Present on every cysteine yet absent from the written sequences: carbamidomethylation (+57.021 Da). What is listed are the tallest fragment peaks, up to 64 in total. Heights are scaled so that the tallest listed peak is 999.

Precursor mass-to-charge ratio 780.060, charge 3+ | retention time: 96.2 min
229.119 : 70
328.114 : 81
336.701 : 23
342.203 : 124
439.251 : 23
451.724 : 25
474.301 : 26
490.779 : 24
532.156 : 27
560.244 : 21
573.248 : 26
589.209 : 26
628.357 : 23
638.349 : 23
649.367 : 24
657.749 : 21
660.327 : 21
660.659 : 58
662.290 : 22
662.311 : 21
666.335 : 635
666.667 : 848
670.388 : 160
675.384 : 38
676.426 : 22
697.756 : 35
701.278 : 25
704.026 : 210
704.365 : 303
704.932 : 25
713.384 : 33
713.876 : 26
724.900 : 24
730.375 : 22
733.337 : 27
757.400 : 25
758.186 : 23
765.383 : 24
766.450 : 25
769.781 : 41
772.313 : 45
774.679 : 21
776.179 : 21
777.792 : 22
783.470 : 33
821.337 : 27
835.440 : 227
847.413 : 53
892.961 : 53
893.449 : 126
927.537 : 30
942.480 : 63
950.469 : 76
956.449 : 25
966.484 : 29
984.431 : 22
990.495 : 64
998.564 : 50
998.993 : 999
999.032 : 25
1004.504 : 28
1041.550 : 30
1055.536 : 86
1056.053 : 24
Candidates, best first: {"DLLPDDPFEAALVMHAESLVR": 0.90}
Formula: C104H164N26O33S; Share of listed intensity explained: 73%; Cleavages seen: 9 of 20; Neutral mass: 2337.158 Da
Ion assignments: 474.301 y4, 942.480 y8, 1041.550 y9 +V, 713.384 y13++, 835.440 y15++ +PF, 892.961 y16++ +D, 950.469 y17++ +D, 998.993 y18++ +P, 666.335 y18+++, 1055.536 y19++ +L, 704.026 y19+++, 229.119 b2 +DL, 342.203 b3 +L, 439.251 b4 +P, 704.365 y13-H2O++, 990.495 y18-NH3++, 328.114 int PDD, 701.278 int PDDPFE, 666.667 y18+++ iso1

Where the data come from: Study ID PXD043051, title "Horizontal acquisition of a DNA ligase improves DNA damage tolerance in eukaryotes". Sample origin: Adineta vaga. Soluble protein extraction by Dounce lysis, dialysis, FASP tryptic digestion, nanoUHPLC (C18 25 cm) on timsTOF Pro (Bruker) nanoLC-MS/MS. The sample: material: whole animal soluble protein extract. Enzymatic digestion was performed using trypsin. Measurements were performed with timsTOF Pro as the instrument.